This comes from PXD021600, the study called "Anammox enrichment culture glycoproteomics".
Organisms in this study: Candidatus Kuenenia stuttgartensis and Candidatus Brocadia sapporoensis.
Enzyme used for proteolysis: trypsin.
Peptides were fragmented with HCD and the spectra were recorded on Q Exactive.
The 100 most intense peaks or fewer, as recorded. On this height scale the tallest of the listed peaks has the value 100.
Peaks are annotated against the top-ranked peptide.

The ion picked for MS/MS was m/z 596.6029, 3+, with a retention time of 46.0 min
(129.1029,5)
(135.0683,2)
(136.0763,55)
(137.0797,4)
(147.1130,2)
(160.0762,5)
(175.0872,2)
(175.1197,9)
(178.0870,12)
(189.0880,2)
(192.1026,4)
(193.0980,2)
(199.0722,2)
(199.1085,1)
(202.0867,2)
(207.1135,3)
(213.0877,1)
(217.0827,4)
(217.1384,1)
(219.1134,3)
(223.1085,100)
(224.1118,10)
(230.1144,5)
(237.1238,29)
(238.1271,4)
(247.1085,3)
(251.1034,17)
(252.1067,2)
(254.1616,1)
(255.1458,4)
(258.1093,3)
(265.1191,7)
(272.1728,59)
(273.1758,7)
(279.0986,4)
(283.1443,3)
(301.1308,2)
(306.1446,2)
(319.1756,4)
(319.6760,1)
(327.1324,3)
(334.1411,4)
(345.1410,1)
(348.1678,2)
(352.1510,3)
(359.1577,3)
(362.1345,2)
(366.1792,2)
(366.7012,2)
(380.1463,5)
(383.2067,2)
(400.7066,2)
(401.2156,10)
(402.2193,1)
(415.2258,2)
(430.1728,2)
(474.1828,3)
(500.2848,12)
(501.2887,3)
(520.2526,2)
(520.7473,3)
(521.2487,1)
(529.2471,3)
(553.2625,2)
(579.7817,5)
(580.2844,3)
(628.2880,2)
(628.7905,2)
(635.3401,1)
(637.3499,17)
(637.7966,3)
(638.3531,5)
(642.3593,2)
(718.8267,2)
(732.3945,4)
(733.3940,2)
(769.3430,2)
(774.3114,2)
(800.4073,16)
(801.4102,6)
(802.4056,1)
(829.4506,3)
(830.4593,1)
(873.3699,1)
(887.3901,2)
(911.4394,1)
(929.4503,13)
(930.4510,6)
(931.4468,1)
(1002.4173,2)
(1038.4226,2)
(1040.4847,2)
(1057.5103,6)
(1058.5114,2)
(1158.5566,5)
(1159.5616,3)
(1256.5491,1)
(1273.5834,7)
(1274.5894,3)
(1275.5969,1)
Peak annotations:
136.0763 imm. Y
137.0797 imm. Y M+1
175.1197 y1
189.0880 int DT-CO
199.0722 int DT-H2O
217.0827 int DT
223.1085 a2
224.1118 a2 M+1
230.1144 int TQ
237.1238 int YT-CO
238.1271 int YT-CO M+1
247.1085 int YT-H2O
251.1034 b2
252.1067 b2 M+1
254.1616 y2-H2O
255.1458 y2-NH3
258.1093 int QE
265.1191 int YT
272.1728 y2
273.1758 y2 M+1
279.0986 int YD
301.1308 int YH
319.1756 y5++
319.6760 y5++ M+1
327.1324 int DTQ-H2O
334.1411 b3-H2O
345.1410 int DTQ
348.1678 int HVE-H2O
352.1510 b3
359.1577 int TQE
362.1345 int TYD-H2O
366.1792 int HVE
380.1463 int TYD
383.2067 y3-H2O
400.7066 y6++
401.2156 y3
402.2193 y3 M+1
430.1728 int EYH
474.1828 int DTQE
500.2848 y4
501.2887 y4 M+1
520.2526 y8-H2O++
520.7473 y8-NH3++
521.2487 y8-NH3++ M+1
579.7817 y9++
580.2844 y9++ M+1
628.2880 y10-H2O++
628.7905 y10-H2O++ M+1
637.3499 y5
638.3531 y5 M+1
718.8267 y11++
800.4073 y6
801.4102 y6 M+1
911.4394 y7-H2O
929.4503 y7
930.4510 y7 M+1
931.4468 y7 M+2
1040.4847 y8-NH3
1057.5103 y8
1058.5114 y8 M+1
1158.5566 y9
1159.5616 y9 M+1
1256.5491 y10-NH3
1273.5834 y10
1274.5894 y10 M+1
1275.5969 y10 M+2
Best hit: SYTYDTQEYHVEPR
ID confidence: secure
Modified residues: none
Error: +3.9 ppm
Share of listed intensity explained: 86%
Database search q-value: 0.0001
Protein match: Strongly similar to cd1 nitrite reductase NirS (nirS, Q1Q4F5)
Residues: 355-368